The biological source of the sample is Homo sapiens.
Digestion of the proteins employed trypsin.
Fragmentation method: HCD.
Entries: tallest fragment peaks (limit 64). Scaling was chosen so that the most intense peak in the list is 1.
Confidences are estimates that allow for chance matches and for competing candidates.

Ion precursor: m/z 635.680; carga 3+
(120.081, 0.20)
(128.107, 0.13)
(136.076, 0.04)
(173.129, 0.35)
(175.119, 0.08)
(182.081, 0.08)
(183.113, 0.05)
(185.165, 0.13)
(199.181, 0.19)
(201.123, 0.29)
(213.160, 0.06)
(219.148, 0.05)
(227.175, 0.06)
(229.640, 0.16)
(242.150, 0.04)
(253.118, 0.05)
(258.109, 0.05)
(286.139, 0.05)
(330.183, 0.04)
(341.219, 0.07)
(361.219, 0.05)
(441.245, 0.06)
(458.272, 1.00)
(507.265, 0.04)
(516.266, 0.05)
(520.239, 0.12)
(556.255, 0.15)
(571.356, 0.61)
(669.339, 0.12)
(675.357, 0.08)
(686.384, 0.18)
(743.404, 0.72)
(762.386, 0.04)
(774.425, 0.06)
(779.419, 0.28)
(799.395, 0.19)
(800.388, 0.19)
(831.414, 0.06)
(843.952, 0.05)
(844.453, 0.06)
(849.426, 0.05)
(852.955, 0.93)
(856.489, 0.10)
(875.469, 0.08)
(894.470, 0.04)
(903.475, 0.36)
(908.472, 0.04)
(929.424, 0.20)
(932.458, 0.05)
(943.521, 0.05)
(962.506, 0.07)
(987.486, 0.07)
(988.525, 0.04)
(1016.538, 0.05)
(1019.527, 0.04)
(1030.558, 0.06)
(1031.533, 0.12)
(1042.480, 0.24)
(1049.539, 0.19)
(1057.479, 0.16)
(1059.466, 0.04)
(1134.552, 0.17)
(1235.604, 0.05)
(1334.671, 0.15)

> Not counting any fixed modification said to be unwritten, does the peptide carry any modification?
None.

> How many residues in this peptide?
Residues: 18.

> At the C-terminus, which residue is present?
R, that is, arginine.

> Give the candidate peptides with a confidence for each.
VTFGNRVTSSLGDIPVSR (firm)

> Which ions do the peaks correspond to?
y_1 = 175.12; y_3 = 361.22; y_4 = 458.27; y_4 2+ = 229.64; y_5 = 571.36; y_6 = 686.38; y_7 = 743.40; y_8 = 856.49; y_9 = 943.52; y_10 = 1030.56; y_15 2+ = 779.42; y_16 2+ = 852.96; y_17 2+ = 903.48; b_2 = 201.12; b_6 = 675.36; b_7 = 774.43; b_8 = 875.47; b_9 = 962.51; b_10 = 1049.54; b_13 = 1334.67; y_4-NH3 = 441.25; y_10-NH3 2+ = 507.27; y_16-H2O 2+ = 843.95; y_17-H2O 2+ = 894.47; b_2-H2O = 183.11; b_3-H2O = 330.18; b_10-H2O = 1031.53; b_10-H2O 2+ = 516.27; a_2 = 173.13; int LGD = 286.14; imm(F) = 120.08; y_16-H2O 2+ iso1 = 844.45
Likely interfering peptide: VLQEMLSMYR, 2+, precursor 635.32. Ions: b_2 = 213.16; b_3 = 341.22; y_4 = 556.26; y_5 = 669.34; y_7 = 929.42; b_8 = 932.46; y_8 = 1057.48